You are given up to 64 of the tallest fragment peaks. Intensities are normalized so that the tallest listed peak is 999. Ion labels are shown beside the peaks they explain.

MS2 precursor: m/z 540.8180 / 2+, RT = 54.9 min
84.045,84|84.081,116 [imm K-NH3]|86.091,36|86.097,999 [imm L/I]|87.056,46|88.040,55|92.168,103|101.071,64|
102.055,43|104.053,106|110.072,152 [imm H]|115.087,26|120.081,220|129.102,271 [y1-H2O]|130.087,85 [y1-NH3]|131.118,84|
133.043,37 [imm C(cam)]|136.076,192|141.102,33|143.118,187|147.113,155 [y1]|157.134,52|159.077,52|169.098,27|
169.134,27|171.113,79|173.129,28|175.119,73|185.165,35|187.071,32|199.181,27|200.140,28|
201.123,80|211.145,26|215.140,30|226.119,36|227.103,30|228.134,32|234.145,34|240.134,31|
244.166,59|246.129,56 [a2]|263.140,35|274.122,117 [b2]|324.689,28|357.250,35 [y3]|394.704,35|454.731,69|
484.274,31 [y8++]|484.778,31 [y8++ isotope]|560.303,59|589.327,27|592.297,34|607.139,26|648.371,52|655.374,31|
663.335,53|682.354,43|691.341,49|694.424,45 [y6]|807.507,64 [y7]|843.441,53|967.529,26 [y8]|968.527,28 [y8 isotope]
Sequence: IC(cam)ILSHPIK
P(correct): 70%

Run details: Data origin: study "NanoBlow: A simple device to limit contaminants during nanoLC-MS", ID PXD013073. Organism: Mus musculus. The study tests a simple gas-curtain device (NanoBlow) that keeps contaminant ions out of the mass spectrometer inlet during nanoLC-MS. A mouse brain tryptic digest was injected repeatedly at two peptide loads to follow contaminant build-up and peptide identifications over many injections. Sample details: material: brain tryptic digest; dose: 100 ng peptide injected. The digestion used trypsin. Acquisition: HCD on Q Exactive.